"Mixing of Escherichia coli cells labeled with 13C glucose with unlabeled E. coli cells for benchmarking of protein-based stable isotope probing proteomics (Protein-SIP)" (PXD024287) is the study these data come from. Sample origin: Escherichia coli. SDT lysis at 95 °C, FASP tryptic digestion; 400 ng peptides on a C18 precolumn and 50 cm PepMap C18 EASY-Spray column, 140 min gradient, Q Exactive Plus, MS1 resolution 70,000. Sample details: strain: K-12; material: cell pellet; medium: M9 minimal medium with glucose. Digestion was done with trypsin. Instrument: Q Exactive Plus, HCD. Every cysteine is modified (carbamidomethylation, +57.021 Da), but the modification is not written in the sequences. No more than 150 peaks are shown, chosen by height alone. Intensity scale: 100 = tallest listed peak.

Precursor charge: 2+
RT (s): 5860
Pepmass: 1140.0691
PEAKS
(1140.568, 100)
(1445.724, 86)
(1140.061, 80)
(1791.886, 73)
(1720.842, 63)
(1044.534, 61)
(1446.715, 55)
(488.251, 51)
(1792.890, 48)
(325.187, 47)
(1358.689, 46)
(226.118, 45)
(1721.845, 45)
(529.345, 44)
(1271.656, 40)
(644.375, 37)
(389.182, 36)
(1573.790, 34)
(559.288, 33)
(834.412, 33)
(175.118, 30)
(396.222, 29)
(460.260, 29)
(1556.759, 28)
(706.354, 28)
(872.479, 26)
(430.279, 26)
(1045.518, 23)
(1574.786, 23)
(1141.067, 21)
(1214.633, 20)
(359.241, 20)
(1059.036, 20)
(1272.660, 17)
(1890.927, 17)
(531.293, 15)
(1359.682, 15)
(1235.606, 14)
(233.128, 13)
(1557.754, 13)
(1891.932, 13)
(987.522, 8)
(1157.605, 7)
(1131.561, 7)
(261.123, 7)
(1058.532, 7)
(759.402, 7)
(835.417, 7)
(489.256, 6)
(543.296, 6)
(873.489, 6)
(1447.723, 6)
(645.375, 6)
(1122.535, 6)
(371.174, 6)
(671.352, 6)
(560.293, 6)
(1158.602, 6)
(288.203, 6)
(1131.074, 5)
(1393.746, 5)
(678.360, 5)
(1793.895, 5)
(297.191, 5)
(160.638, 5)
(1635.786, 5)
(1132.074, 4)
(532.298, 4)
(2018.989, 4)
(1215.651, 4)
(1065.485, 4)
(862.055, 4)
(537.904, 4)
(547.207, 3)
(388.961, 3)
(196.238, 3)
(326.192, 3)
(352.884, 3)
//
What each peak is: y1 at 175.118 | y2 at 288.203 | y3 at 359.241 | y4 at 430.279 | y5 at 529.345 | y6 at 644.375 | y7 at 759.402 | y8 at 872.479 | y9 at 987.522 | y10 at 1044.534 | y11 at 1157.605 | y12 at 1214.633 | y13 at 1271.656 | y14 at 1358.689 | y15 at 1445.724 | y16 at 1573.790 | y17 at 1720.842 | y18 at 1791.886 | y19 at 1890.927 | y20 at 2018.989 | y21 2+ at 1058.532 | b2 at 261.123 | b3 at 389.182 | b4 at 488.251 | b5 at 559.288 | b6 at 706.354 | b7 at 834.412 | b10 at 1065.485 | b11 at 1122.535 | b12 at 1235.606 | b16 at 1635.786 | y16-NH3 at 1556.759 | b3-H2O at 371.174 | a2 at 233.128 | a5 at 531.293 | a6 at 678.360 | precursor-H2O 2+ at 1131.074 | precursor-NH3 2+ at 1131.561 | precursor 2+ at 1140.061 | internal PQ at 226.118 | internal PQV at 325.187 | internal PQVA at 396.222 | internal PQVAF at 543.296 | internal PQVAFQ at 671.352 | internal PQV M+1 at 326.192 | b4 M+1 at 489.256 | a5 M+1 at 532.298 | b5 M+1 at 560.293 | y6 M+1 at 645.375 | b7 M+1 at 835.417 | y8 M+1 at 873.489 | precursor 2+ M+1 at 1140.568 | precursor 2+ M+2 at 1141.067 | y11 M+1 at 1158.602 | y13 M+1 at 1272.660 | y14 M+1 at 1359.682 | y15 M+1 at 1446.715 | y15 M+2 at 1447.723 | y16-NH3 M+1 at 1557.754 | y16 M+1 at 1574.786 | y17 M+1 at 1721.845 | y18 M+1 at 1792.890 | y18 M+2 at 1793.895 | y19 M+1 at 1891.932
Ranking:
1. YPQVAFQSSGGIGDIDDVAALR (99%)
Mods: none | Calculated mass: 2278.1230 Da | Precursor error: +0.3 ppm | Share of listed intensity explained: 93% | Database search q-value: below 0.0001 | Protein: 1-(5-phosphoribosyl)-5-[(5-phosphoribosylamino)methylideneamino] imidazole-4-carboxamide isomerase (hisA, P10371) | Protein positions: 194-215